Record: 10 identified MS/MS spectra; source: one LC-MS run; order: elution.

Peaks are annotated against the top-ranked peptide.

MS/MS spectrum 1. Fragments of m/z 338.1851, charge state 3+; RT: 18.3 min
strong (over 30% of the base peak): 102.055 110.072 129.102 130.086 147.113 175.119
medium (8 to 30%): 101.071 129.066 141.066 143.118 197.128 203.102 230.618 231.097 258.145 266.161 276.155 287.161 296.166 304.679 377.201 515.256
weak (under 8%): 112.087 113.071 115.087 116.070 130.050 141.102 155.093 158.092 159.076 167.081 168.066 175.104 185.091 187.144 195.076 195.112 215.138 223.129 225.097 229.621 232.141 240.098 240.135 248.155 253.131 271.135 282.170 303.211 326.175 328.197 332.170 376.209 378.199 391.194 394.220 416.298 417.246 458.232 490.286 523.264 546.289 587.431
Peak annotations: y1 (147.113), y2 (276.155), y3 (377.201), y4 (490.286), b2 (266.161), b3 (394.220), b4 (523.264), y1-H2O (129.102), y1-NH3 (130.086), y2-H2O (258.145), b3-H2O (376.209), b4-H2O^2 (253.131), imm(Q) (101.071), imm(E) (102.055), imm(H) (110.072)
Candidates, best first:
  HKQELTEK (confidence 0.99)
Calculated mass: 1011.5349 Da

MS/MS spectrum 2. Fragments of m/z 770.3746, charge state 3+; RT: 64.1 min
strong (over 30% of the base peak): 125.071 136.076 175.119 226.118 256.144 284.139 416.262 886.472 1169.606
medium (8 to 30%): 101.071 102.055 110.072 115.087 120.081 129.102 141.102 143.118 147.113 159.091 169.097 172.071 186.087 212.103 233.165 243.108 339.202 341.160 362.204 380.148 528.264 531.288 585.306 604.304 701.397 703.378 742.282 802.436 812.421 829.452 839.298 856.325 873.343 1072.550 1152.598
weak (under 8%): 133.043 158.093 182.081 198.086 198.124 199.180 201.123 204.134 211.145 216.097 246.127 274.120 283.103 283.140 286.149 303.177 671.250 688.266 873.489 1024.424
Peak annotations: y1 (175.119), y2 (303.177), y3 (416.262), y4 (531.288), y6 (701.397), y7 (829.452), y8 (886.472), y9 (1072.550), y10 (1169.606), y10^2 (585.306), b2 (172.071), b3 (243.108), b7 (688.266), b9 (873.343), y1-NH3 (158.093), y2-NH3 (286.149), y7-NH3 (812.421), y9-NH3^2 (528.264), b4-NH3 (283.103), b7-NH3 (671.250), b8-NH3 (742.282), b9-NH3 (856.325), b11-NH3 (1024.424), internal PA-CO (141.102), internal PA (169.097), internal NA (186.087), internal NP (212.103), internal C[+57.0215]L-CO (246.127), internal PW-CO (256.144), internal C[+57.0215]L (274.120), internal ANP (283.140), internal PW (284.139), internal PWG (341.160), imm(Q) (101.071), imm(C(cam)) (133.043), imm(W) (159.091)
Candidates, best first:
  GNAGDC[+57.0215]LANPAVPWGQGIDIQR (confidence 0.99)
Calculated mass: 2308.1019 Da

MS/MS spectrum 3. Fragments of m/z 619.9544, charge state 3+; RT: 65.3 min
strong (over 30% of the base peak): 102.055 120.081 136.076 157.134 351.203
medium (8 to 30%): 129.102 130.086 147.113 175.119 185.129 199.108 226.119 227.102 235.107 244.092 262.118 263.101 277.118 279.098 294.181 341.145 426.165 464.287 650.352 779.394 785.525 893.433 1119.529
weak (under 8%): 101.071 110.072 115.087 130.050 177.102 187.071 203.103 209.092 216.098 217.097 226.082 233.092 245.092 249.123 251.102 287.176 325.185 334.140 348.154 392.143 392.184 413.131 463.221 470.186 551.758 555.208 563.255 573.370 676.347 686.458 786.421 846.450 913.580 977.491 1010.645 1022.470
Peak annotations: y1 (147.113), y2 (294.181), y3 (351.203), y4 (464.287), y6 (650.352), y7 (779.394), y8 (893.433), y9 (1022.470), y10 (1119.529), b2 (185.129), b4 (463.221), y1-H2O (129.102), y1-NH3 (130.086), y10-NH3^2 (551.758), a2 (157.134), internal EG (187.071), internal EP-CO (199.108), internal EP-H2O (209.092), internal EN-CO (216.098), internal EN-H2O (226.082), internal EP (227.102), internal DF-CO (235.107), internal EN (244.092), internal FE-CO (249.123), internal YD-CO (251.102), internal DF (263.101), internal FE (277.118), internal YD (279.098), internal PEN (341.145), internal DFE (392.143), internal LYD (392.184), internal YDF (426.165), internal EPEN (470.186), internal YDFE (555.208), imm(E) (102.055), imm(F) (120.081), imm(Y) (136.076)
Candidates, best first:
  ALYDFEPENEGELGFK (confidence 0.99)
Calculated mass: 1856.8469 Da

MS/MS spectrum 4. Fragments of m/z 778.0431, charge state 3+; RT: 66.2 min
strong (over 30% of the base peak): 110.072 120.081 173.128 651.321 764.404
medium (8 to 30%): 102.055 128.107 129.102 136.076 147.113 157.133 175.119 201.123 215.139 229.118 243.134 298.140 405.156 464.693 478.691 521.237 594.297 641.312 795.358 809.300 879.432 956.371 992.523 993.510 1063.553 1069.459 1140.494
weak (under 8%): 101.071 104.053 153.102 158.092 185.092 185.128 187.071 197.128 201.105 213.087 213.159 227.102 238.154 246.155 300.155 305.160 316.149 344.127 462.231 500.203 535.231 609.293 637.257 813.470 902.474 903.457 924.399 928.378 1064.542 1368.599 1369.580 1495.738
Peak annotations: y1 (175.119), y5 (594.297), y6 (651.321), y7 (764.404), y8 (879.432), y9 (992.523), y10 (1063.553), b2 (201.123), y1-NH3 (158.092), y2-NH3 (305.160), a2 (173.128), internal LA-CO (157.133), internal PD-CO (185.092), internal LA (185.128), internal PD (213.087), internal LD (229.118), internal ALD (300.155), internal PDGTEH (637.257), imm(E) (102.055), imm(H) (110.072), imm(F) (120.081)
Candidates, best first:
  SIPDGTEHGDFLALDLGGTNFR (confidence 0.90)
Calculated mass: 2331.1131 Da

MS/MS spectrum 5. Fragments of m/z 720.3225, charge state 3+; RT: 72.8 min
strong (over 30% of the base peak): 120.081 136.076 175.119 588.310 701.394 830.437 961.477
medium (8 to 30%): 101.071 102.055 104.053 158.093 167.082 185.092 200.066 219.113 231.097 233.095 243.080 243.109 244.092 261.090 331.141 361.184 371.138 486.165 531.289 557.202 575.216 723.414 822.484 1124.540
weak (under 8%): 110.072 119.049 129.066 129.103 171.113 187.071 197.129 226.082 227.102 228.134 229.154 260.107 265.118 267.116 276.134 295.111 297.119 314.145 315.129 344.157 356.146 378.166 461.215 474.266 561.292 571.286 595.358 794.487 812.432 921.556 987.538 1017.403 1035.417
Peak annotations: y1 (175.119), y3 (361.184), y4 (474.266), y5 (531.289), y6 (588.310), y7 (701.394), y8 (830.437), y9 (961.477), y10 (1124.540), b2 (261.090), b5 (575.216), b9 (1035.417), y1-NH3 (158.093), y3-NH3 (344.157), y6-NH3 (571.286), y8-H2O (812.432), b2-H2O (243.080), b3-H2O (371.138), b4-H2O (486.165), b5-H2O (557.202), b9-H2O (1017.403), a1 (102.055), a2 (233.095), internal LG (171.113), internal DA (187.071), internal AF (219.113), internal LGG (228.134), internal QN (243.109), internal QD (244.092), internal MQ (260.107), internal YM-CO (267.116), internal FQ (276.134), internal YM (295.111), internal QNA (314.145), internal QDA (315.129), internal AFQN (461.215), imm(Q) (101.071), imm(M) (104.053), imm(F) (120.081), imm(Y) (136.076)
Candidates, best first:
  EMQDAFQNAYMELGGLGER (confidence 0.99)
Calculated mass: 2157.9459 Da
Probably mixed in: RPLIDQVVQTALSETQDPEEVSVTVK, charge 4, m/z 721.13; its peaks: b5 (595.358), b6 (723.414), b7 (822.484), b8 (921.556), y9 (987.538)

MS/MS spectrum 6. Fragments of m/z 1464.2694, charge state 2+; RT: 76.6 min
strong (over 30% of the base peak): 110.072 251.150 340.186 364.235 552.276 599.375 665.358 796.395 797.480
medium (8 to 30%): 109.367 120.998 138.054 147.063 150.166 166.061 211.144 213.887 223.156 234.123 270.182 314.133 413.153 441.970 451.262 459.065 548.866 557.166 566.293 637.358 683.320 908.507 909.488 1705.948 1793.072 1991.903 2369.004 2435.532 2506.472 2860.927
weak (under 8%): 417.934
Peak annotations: y5 (599.375), y7 (797.480), y16 (1705.948), b2 (251.150), b3 (364.235), b4 (451.262), b5 (566.293), b6 (665.358), b7 (796.395), y8-NH3 (908.507), a2 (223.156), internal LP (211.144), internal LGV (270.182), internal PTD (314.133), internal PLE (340.186), imm(H) (110.072)
Candidates, best first:
  IHISDVMPTDLPGLEDLGVQPTPLELK (confidence 0.90)
Calculated mass: 2926.5362 Da

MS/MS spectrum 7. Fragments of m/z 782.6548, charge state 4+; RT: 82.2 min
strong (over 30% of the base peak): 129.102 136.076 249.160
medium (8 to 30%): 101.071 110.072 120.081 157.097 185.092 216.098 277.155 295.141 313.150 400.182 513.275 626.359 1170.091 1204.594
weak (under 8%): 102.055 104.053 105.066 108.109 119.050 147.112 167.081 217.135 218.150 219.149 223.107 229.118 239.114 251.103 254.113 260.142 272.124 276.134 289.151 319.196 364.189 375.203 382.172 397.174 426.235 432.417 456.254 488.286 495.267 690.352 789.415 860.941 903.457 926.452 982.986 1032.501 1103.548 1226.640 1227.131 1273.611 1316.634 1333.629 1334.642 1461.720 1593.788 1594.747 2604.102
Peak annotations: y1 (147.112), y2 (218.150), y3 (319.196), y4 (456.254), y5 (513.275), y6 (626.359), y8 (903.457), y9 (1032.501), y10 (1103.548), y11 (1204.594), y12 (1333.629), y13 (1461.720), y15^2 (860.941), y16^2 (926.452), y17^2 (982.986), y22^2 (1226.640), b2 (277.155), b3 (364.189), b7 (789.415), b21^2 (1170.091), y1-H2O (129.102), y5-H2O (495.267), y12-NH3 (1316.634), a2 (249.160), internal SP-CO (157.097), internal SP-H2O (167.081), internal SP (185.092), internal SQ (216.098), internal YS-CO (223.107), internal HT (239.114), internal YS (251.103), internal SPS-H2O (254.113), internal MK (260.142), internal SPS (272.124), internal GAF (276.134), internal PSQ-H2O (295.141), internal PSQ (313.150), internal GAFV (375.203), internal SPSQ (400.182), internal PSQI (426.235), imm(Q) (101.071), imm(E) (102.055), imm(M) (104.053), imm(H) (110.072), imm(F) (120.081), imm(Y) (136.076), y22^2+i (1227.131)
Candidates, best first:
  LYSPSQIGAFVLMKMKETAENYLGHTAK (confidence 0.99)
Calculated mass: 3126.5882 Da

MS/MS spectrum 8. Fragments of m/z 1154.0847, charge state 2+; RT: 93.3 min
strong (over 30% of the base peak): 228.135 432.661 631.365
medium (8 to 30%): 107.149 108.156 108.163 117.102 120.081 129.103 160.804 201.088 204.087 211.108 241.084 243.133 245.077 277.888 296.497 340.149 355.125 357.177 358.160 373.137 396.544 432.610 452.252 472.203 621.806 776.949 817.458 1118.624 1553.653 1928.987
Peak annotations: y5 (631.365), y7 (817.458), y10 (1118.624), b2 (228.135), b3 (357.177), b4 (472.203), y1-H2O (129.103), b2-NH3 (211.108), b3-NH3 (340.149), internal QED-H2O (355.125), internal EDL (358.160), internal QED (373.137), imm(F) (120.081)
Candidates, best first:
  VQEDLEAEFQSLTSVLEELK (confidence 0.90)
Calculated mass: 2306.1529 Da

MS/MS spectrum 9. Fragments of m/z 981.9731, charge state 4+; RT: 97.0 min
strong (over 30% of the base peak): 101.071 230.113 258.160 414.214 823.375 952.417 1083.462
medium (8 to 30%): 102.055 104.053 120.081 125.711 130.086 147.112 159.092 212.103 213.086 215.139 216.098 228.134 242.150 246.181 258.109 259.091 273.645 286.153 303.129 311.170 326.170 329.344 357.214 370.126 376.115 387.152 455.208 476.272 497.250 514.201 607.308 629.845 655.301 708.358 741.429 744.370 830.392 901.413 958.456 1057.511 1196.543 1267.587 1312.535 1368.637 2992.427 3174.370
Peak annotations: y1 (147.112), y2 (246.181), y4 (476.272), y5 (607.308), y6 (708.358), y7 (823.375), y8 (952.417), y9 (1083.462), y10 (1196.543), y11 (1267.587), y12 (1368.637), b2 (286.153), b3 (414.214), b7 (830.392), b8 (958.456), b9 (1057.511), y1-NH3 (130.086), y3-H2O (357.214), b4-H2O (497.250), a2 (258.160), internal QT-H2O (212.103), internal TL (215.139), internal QS (216.098), internal VQ (228.134), internal QT (230.113), internal LQ (242.150), internal QE (258.109), internal EE (259.091), internal QSS (303.129), internal MED (376.115), internal QEE (387.152), imm(Q) (101.071), imm(E) (102.055), imm(M) (104.053), imm(W) (159.092)
Candidates, best first:
  WVQTLSDQVQEELQSSQVTQELTALMEDTMTEVK (confidence 0.90)
Calculated mass: 3923.8656 Da

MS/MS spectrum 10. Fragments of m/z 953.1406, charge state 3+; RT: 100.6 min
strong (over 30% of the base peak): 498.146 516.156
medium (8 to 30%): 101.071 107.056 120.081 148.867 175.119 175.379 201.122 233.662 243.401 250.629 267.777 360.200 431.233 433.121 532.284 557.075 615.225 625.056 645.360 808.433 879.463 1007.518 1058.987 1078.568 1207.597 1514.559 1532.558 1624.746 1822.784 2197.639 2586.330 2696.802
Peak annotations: y1 (175.119), y3 (360.200), y4 (431.233), y5 (532.284), y6 (645.360), y7 (808.433), y8 (879.463), y9 (1007.518), y10 (1078.568), y11 (1207.597), imm(Q) (101.071)
Candidates, best first:
  C[+57.0215]GMTTVLTLTGVSSLEEAQAYLTAGQR (confidence 0.90)
Calculated mass: 2856.3997 Da

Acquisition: The biological source of the sample is Mus musculus. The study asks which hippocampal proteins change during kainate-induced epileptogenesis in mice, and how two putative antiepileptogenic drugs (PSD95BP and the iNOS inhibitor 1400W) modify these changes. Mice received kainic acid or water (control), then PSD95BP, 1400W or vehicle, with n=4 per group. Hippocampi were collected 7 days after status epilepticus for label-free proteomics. Digestion was done with trypsin. Instrument of acquisition: Q Exactive.